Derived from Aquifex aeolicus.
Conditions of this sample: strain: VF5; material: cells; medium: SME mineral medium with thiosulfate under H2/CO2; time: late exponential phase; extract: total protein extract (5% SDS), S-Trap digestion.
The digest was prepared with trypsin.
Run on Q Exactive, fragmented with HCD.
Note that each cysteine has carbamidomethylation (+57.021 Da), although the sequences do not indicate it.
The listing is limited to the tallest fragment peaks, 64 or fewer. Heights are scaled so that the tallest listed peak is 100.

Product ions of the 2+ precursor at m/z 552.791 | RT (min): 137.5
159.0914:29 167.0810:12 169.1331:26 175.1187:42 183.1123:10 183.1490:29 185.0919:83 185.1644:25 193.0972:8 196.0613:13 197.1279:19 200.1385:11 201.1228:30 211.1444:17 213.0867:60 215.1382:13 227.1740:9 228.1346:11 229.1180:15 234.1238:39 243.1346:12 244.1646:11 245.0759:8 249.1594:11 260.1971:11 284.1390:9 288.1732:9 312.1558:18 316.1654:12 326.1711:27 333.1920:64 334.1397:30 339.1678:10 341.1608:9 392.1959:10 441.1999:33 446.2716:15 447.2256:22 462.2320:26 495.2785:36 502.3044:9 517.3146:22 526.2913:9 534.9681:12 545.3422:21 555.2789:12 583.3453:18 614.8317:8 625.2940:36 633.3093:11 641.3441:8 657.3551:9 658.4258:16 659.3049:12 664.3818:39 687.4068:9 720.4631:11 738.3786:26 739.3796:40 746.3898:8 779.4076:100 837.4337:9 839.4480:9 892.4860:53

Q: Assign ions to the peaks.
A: y2 +WK 333.1920, y3 +L 446.2716, y4 +A 517.3146, y5 +F 664.3818, y6 +D 779.4076, y7 +L 892.4860, y8^2+ +P 495.2785, b2 +DP 213.0867, b3 +L 326.1711, b4 +D 441.1999, b6 +FA 659.3049, y2-NH3 316.1654, a2 185.0919, internal PL-CO 183.1490, internal LD-CO 201.1228, internal PL 211.1444, internal LD 229.1180, internal DFA 334.1397, internal LDFA 447.2256, imm. W 159.0914

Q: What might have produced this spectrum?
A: DPLDFALWK
Reliability: very high, 99%

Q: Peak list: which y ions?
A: y2, y3, y4, y5, y6, y7 and y8.